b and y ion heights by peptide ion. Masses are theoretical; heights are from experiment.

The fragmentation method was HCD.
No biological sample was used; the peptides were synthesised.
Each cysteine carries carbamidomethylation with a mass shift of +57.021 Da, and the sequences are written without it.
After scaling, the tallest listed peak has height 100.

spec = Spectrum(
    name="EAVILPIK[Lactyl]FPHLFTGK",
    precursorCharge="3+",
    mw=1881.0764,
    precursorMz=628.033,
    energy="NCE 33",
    mz_array=[147.1128, 201.0870, 204.1343, 283.1708, 300.1554, 305.1819, 413.2395, 452.2504, 565.3344, 573.8190, 630.3610, 678.8873, 702.3933, 735.4294, 799.4461, 946.5145, 1146.6306, 1259.7147, 1356.7675],
    intensity_array=[25, 96, 18, 13, 69, 25, 16, 20, 18, 9, 19, 83, 22, 17, 100, 44, 58, 11, 30],
    assignment=["y1", "b2", "y2", "y5(2+)", "b3", "y3", "b4", "y4", "y5", "y9(2+)", "y10(2+)", "y11(2+)", "y6", "y12(2+)", "y7", "y8", "y9", "y10", "y11"]
)

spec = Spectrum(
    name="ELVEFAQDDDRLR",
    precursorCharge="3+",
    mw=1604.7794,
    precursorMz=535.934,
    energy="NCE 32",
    mz_array=[175.1190, 222.6557, 243.1339, 280.1692, 288.2030, 337.6826, 342.2024, 395.1961, 444.3041, 459.2254, 471.2449, 494.7440, 559.3311, 568.2782, 632.7994, 674.3580, 682.3337, 738.8757, 789.3849, 917.4435, 988.4807],
    intensity_array=[26, 1, 24, 6, 6, 14, 3, 8, 15, 8, 1, 55, 5, 88, 100, 3, 72, 2, 2, 1, 1],
    assignment=["y1", "y3(2+)", "b2", "y4(2+)", "y2", "y5(2+)", "b3", "y6(2+)", "y3", "y7(2+)", "b4", "y8(2+)", "y4", "y9(2+)", "y10(2+)", "y5", "y11(2+)", "y12(2+)", "y6", "y7", "y8"]
)

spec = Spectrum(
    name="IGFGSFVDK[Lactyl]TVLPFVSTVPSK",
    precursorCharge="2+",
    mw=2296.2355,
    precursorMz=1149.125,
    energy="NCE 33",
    mz_array=[147.1128, 171.1128, 234.1448, 318.1812, 331.1976, 375.2027, 430.2660, 462.2347, 531.3137, 618.3457, 708.3715, 717.4141, 823.3985, 961.5353, 1023.5146, 1074.6194, 1124.5623, 1173.6877, 1223.6306, 1274.7355, 1336.7147, 1474.8516, 1589.8785, 1688.9469],
    intensity_array=[13, 4, 21, 3, 100, 4, 15, 5, 5, 26, 3, 8, 5, 47, 3, 17, 3, 9, 7, 17, 4, 7, 9, 4],
    assignment=["y1", "b2", "y2", "b3", "y3", "b4", "y4", "b5", "y5", "y6", "b7", "y7", "b8", "y9", "b9", "y10", "b10", "y11", "b11", "y12", "b12", "y13", "y14", "y15"]
)

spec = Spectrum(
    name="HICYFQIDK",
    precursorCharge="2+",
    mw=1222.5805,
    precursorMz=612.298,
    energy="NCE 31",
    mz_array=[147.1128, 251.1503, 252.1448, 262.1397, 287.6258, 361.1600, 375.2238, 411.1809, 425.1892, 487.2260, 503.2824, 539.2448, 574.2442, 650.3508, 721.3126, 813.4141, 849.3712, 962.4553, 973.4448, 1077.4822, 1086.5288],
    intensity_array=[100, 93, 19, 55, 3, 14, 27, 16, 5, 5, 8, 3, 20, 15, 26, 13, 35, 11, 69, 8, 22],
    assignment=["y1", "b2", "y4(2+)", "y2", "b4(2+)", "b5(2+)", "y3", "b3", "b6(2+)", "y7(2+)", "y4", "b8(2+)", "b4", "y5", "b5", "y6", "b6", "b7", "y7", "b8", "y8"]
)

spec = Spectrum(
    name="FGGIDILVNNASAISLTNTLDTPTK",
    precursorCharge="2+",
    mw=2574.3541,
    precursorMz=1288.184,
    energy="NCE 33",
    mz_array=[147.1128, 262.1186, 345.2133, 446.2609, 490.2296, 603.3137, 1190.6263],
    intensity_array=[46, 47, 91, 100, 85, 95, 72],
    assignment=["y1", "b3", "y3", "y4", "b5", "b6", "y11"]
)

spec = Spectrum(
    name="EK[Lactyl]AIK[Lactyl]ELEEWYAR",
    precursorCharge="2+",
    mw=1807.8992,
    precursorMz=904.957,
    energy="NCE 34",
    mz_array=[175.1190, 246.1561, 330.1660, 401.2031, 409.2194, 595.2987, 724.3413, 843.4458, 853.3839, 966.4680, 1095.5105, 1295.6266, 1408.7107, 1479.7478],
    intensity_array=[50, 17, 47, 53, 17, 33, 32, 8, 36, 50, 62, 100, 44, 61],
    assignment=["y1", "y2", "b2", "b3", "y3", "y4", "y5", "b6", "y6", "y7", "y8", "y9", "y10", "y11"]
)

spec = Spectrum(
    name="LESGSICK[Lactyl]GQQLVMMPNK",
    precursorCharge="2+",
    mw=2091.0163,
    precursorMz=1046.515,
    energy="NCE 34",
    mz_array=[147.1128, 243.1339, 261.1557, 330.1660, 358.2085, 387.1874, 489.2490, 620.2895, 719.3578, 1145.5806, 1345.6967],
    intensity_array=[8, 15, 21, 21, 100, 9, 34, 23, 9, 19, 11],
    assignment=["y1", "b2", "y2", "b3", "y3", "b4", "y4", "y5", "y6", "y10", "y11"]
)

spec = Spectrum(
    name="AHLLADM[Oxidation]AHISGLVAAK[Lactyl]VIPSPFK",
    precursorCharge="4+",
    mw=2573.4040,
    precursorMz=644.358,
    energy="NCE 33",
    mz_array=[147.1128, 209.1033, 322.1874, 391.2340, 435.2714, 478.2660, 575.3188, 617.3058, 673.8479, 688.4028, 723.3821, 758.9007, 768.3709, 787.4713, 794.4193, 987.5873],
    intensity_array=[23, 54, 37, 60, 14, 18, 100, 43, 71, 43, 42, 50, 9, 57, 25, 12],
    assignment=["y1", "b2", "b3", "y3", "b4", "y4", "y5", "b12(2+)", "b13(2+)", "y6", "b14(2+)", "b15(2+)", "b7", "y7", "b16(2+)", "y8"]
)

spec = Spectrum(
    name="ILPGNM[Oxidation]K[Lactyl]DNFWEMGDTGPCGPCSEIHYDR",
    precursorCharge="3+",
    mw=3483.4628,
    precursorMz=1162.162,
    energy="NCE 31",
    mz_array=[175.1190, 227.1754, 290.1459, 295.6377, 381.2496, 453.2092, 460.2170, 479.2391, 495.2926, 588.7587, 590.2681, 617.2695, 642.3279, 703.3522, 842.4440, 882.3593, 910.8700, 919.4268, 957.4710, 969.4241, 1218.5823, 1233.5317, 1283.5289, 1404.6616, 1533.7042, 1552.6176, 1629.6547, 1655.6829, 1664.7448],
    intensity_array=[100, 72, 15, 9, 3, 41, 8, 6, 7, 4, 58, 37, 7, 25, 16, 19, 2, 31, 10, 5, 3, 15, 5, 3, 3, 12, 2, 10, 5],
    assignment=["y1", "b2", "y2", "y4(2+)", "b4", "y3", "y7(2+)", "b8(2+)", "b5", "y9(2+)", "y4", "y10(2+)", "b6", "y5", "b7", "y15(2+)", "y16(2+)", "y7", "b8", "b16(2+)", "b10", "y10", "b22(2+)", "b11", "b12", "y25(2+)", "y27(2+)", "b28(2+)", "b13"]
)

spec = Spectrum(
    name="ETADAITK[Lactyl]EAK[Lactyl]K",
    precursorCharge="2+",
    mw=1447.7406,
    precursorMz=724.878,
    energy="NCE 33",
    mz_array=[147.1128, 231.0975, 302.1347, 347.2289, 417.1616, 418.2660, 424.7398, 488.1987, 547.3086, 747.4247, 848.4724, 961.5565, 1032.5935, 1147.6205, 1218.6576],
    intensity_array=[19, 11, 2, 21, 6, 24, 3, 8, 22, 27, 100, 42, 22, 24, 19],
    assignment=["y1", "b2", "b3", "y2", "b4", "y3", "y6(2+)", "b5", "y4", "y5", "y6", "y7", "y8", "y9", "y10"]
)

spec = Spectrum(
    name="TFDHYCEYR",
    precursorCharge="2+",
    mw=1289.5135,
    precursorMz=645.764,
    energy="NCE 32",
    mz_array=[175.1190, 249.1234, 314.1314, 338.1823, 364.1503, 464.1925, 467.2249, 477.1765, 501.2092, 521.7060, 595.2402, 627.2555, 664.2725, 790.3188, 824.3032, 927.3777, 953.3458, 1042.4047, 1116.4092, 1189.4731],
    intensity_array=[81, 19, 3, 76, 9, 79, 9, 2, 28, 33, 15, 75, 9, 100, 5, 49, 11, 47, 2, 2],
    assignment=["y1", "b2", "y4(2+)", "y2", "b3", "y6(2+)", "y3", "b7(2+)", "b4", "y7(2+)", "y8(2+)", "y4", "b5", "y5", "b6", "y6", "b7", "y7", "b8", "y8"]
)

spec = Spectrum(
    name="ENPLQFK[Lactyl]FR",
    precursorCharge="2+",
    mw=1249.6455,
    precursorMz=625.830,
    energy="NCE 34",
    mz_array=[175.1190, 244.0928, 322.1874, 341.1456, 504.2873, 522.3035, 669.3719, 797.4304, 910.5145, 1007.5673],
    intensity_array=[38, 23, 10, 5, 24, 23, 68, 100, 37, 63],
    assignment=["y1", "b2", "y2", "b3", "y7(2+)", "y3", "y4", "y5", "y6", "y7"]
)

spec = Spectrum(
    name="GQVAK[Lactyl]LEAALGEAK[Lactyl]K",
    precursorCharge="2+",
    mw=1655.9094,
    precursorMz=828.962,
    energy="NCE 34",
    mz_array=[147.1128, 186.0873, 285.1557, 347.2289, 356.1928, 418.2660, 547.3086, 556.3090, 604.3301, 651.3692, 669.3930, 717.4141, 788.4512, 798.4356, 859.4883, 869.4727, 940.5098, 988.5309, 1101.6150, 1301.7311, 1372.7682, 1471.8367],
    intensity_array=[10, 100, 45, 28, 17, 35, 11, 14, 63, 2, 6, 39, 37, 3, 50, 4, 3, 76, 93, 35, 38, 9],
    assignment=["y1", "b2", "b3", "y2", "b4", "y3", "y4", "b5", "y5", "y11(2+)", "b6", "y6", "y7", "b7", "y8", "b8", "b9", "y9", "y10", "y11", "y12", "y13"]
)